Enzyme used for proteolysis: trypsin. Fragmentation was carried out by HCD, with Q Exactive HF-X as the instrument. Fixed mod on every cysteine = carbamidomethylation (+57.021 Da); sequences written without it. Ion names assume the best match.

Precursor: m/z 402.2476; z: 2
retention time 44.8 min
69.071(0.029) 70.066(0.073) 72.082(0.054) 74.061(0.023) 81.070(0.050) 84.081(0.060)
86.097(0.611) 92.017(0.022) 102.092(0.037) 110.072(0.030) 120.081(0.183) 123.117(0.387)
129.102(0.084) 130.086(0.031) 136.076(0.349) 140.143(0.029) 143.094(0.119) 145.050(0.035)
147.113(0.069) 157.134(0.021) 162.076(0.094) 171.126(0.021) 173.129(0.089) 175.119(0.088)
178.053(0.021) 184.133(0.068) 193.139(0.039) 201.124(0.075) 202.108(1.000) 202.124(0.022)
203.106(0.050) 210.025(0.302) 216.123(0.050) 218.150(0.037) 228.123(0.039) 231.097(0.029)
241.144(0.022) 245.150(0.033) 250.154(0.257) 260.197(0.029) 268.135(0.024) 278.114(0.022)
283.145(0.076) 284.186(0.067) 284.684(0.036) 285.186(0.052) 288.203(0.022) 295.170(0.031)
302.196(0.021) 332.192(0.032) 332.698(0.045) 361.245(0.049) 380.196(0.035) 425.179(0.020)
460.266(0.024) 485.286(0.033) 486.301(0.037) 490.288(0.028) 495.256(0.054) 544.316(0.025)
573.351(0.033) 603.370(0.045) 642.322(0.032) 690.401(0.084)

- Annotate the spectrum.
  y1 147.113, y2 260.197, y3 361.245, y4 490.288, y5 603.370, y6 690.401, b2 201.124, y1-H2O 129.102, y1-NH3 130.086, a2 173.129, immonium T 74.061, immonium K-NH3 84.081, immonium L/I 86.097

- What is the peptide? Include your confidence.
  ISIETLK [0.99]

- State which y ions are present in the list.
  y1, y2, y3, y4, y5 and y6.

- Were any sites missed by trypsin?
  Zero.